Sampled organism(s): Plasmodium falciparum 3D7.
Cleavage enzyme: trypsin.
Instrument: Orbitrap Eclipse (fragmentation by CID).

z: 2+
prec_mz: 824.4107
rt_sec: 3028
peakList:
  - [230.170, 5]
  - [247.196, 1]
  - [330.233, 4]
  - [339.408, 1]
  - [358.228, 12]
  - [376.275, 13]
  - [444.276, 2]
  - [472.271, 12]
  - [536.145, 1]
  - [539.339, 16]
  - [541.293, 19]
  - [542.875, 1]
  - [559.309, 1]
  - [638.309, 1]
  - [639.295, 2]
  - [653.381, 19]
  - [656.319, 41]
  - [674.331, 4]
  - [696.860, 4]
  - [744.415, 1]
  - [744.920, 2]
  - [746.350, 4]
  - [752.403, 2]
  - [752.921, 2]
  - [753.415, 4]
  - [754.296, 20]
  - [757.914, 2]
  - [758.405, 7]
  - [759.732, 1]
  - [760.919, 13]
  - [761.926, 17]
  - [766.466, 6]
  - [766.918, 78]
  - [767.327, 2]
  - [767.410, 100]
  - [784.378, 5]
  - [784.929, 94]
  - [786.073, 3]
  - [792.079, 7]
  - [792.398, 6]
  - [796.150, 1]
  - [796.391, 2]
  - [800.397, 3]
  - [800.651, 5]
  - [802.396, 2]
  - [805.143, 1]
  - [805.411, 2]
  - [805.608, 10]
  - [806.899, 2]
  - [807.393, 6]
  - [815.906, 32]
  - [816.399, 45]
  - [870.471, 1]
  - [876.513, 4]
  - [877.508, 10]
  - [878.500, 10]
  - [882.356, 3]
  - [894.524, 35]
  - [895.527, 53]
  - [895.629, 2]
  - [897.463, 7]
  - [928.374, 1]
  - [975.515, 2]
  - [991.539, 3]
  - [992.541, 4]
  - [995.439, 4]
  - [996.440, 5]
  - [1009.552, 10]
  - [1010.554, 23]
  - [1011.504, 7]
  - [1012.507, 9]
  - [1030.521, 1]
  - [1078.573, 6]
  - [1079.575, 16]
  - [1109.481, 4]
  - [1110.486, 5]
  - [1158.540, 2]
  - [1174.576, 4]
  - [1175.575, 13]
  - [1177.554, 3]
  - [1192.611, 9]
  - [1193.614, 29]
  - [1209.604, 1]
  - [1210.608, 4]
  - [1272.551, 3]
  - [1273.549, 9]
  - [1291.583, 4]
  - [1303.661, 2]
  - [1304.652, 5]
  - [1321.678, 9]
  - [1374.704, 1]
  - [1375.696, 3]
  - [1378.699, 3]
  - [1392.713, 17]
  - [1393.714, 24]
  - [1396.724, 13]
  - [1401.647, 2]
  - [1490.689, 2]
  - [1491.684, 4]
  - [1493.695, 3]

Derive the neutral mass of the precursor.
Result 1646.807 Da; calc: (m/z − 1.00728) × 2.

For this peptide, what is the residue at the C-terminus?
Lysine (K).

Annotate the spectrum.
y1: 376.275
y2: 539.339
y3: 653.381
y4: 766.466
y5: 894.524
y6: 1009.552
b1: 358.228
b2: 472.271
b4: 754.296
b5: 882.356
b6: 995.439
b7: 1109.481
b8: 1272.551
y6-H2O: 991.539
y7-H3PO4: 1078.573
y7-H2O: 1158.540
y8-H3PO4: 1192.611
b3-H3PO4: 541.293
b4-H3PO4: 656.319
b5-H3PO4: 784.378
b6-H3PO4: 897.463
b7-H3PO4: 1011.504
b8-H3PO4: 1174.576
a1: 330.233
a2: 444.276
cleaved tag: 230.170
b6 isotope: 996.440
b7 isotope: 1110.486

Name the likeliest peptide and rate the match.
(tmt)-QNS(ph)DQINYK(tmt)
Confidence: 99%

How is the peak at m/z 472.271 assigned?
The ion observed at m/z 472.271 is b2. It represents the first 2 residues (QN), charge 1+.

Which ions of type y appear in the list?
y1, y2, y3, y4, y5 and y6.